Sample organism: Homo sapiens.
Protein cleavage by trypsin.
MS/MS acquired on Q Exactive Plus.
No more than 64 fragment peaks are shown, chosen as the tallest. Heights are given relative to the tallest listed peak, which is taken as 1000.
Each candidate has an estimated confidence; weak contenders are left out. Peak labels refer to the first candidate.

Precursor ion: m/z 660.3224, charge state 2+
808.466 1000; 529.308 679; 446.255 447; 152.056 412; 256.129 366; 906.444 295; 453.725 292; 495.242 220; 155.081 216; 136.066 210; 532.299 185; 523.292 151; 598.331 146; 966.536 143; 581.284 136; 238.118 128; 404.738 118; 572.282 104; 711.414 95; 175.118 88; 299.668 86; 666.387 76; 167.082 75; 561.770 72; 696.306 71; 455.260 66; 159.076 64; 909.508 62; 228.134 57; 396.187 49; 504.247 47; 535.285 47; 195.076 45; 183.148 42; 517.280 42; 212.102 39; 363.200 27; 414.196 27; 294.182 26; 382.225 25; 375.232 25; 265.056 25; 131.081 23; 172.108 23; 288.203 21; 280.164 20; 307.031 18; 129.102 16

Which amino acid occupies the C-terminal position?
Arginine, i.e. R.

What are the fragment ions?
175.12 → y1+
288.20 → y2+
375.23 → y3+
529.31 → y5+
696.31 → y6+
906.44 → y8+
453.73 → y8++
504.25 → y9++
581.28 → y11++
159.08 → b2+
256.13 → b3+
414.20 → b5+
598.33 → y6-H3PO4+
299.67 → y6-H3PO4++
711.41 → y7-H3PO4+
808.47 → y8-H3PO4+
404.74 → y8-H3PO4++
909.51 → y9-H3PO4+
455.26 → y9-H3PO4++
495.24 → y9-H2O++
966.54 → y10-H3PO4+
532.30 → y11-H3PO4++
572.28 → y11-H2O++
238.12 → b3-H2O+
396.19 → b5-H2O+
131.08 → a2+
228.13 → a3+
155.08 → internal PG
265.06 → internal S[+79.9663]P

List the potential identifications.
ASPGTPLS[+79.9663]PGSLR
Match probability: 99%
Competing matches: n/a

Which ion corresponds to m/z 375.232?
m/z 375.232 is y3+: the last 3 residues (SLR), charge 1+.

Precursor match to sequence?
m/z calculated: 660.3214. Resulting error: +1.5 ppm.

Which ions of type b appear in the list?
b2, b3 and b5.